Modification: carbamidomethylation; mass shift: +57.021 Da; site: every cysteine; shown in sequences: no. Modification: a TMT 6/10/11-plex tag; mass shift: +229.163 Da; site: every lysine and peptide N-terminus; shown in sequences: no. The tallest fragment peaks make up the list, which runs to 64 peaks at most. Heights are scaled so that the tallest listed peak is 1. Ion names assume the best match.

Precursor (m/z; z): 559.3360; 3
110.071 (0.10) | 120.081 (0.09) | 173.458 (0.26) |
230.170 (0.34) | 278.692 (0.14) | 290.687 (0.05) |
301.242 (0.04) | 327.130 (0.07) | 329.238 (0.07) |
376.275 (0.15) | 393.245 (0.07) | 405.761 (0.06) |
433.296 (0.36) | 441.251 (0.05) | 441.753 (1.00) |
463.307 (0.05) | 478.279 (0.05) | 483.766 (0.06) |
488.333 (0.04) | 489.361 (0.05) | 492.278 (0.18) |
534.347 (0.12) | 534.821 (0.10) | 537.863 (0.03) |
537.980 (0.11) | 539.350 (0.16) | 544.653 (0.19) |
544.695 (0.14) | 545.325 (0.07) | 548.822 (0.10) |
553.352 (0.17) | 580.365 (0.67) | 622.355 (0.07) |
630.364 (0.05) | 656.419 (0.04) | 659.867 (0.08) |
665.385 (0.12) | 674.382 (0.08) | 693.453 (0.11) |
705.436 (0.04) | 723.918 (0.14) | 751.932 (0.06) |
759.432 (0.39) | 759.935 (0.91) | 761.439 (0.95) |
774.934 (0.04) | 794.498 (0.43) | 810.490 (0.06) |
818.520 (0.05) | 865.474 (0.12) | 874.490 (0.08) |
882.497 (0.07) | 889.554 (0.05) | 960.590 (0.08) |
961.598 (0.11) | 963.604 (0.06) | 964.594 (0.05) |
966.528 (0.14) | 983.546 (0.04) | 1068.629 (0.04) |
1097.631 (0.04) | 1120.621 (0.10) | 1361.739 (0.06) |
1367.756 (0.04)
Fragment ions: 376.275 is y1; 433.296 is y2; 580.365 is y3; 290.687 is y3++; 693.453 is y4; 794.498 is y5; 1120.621 is y9; 674.382 is y11++; 329.238 is b1; 278.692 is b3++; 882.497 is b7; 441.753 is b7++; 983.546 is b8; 492.278 is b8++; 548.822 is b9++; 622.355 is b10++; 539.350 is b3-NH3; 865.474 is b7-NH3; 483.766 is b8-NH3++; 301.242 is a1; 327.130 is PGGD internal; 120.081 is F immonium; 230.170 is intact tag
Leading candidate: VARPGGDTIFGK (prob. 0.99)
Modified residues: only the fixed ones; Elemental formula: C70[13C]8H128N18[15N]2O20; Backbone bonds with an ion: 7 of 11; Protein match: Adenosine 5'-monophosphoramidase HINT1 (HINT1, P49773); Location: 10-21; Observed mass: 1674.986 Da; Termini: one end was not made by the enzyme; Order taken from the database: A2-R3, P4-D7

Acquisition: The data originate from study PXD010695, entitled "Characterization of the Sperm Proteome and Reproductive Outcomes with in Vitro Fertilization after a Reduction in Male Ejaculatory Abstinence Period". The sample was prepared from Homo sapiens. Sample details: material: sperm from semen; clinical group: normal. The proteins had been digested by trypsin. Acquisition details: instrument Orbitrap Fusion, fragmentation HCD.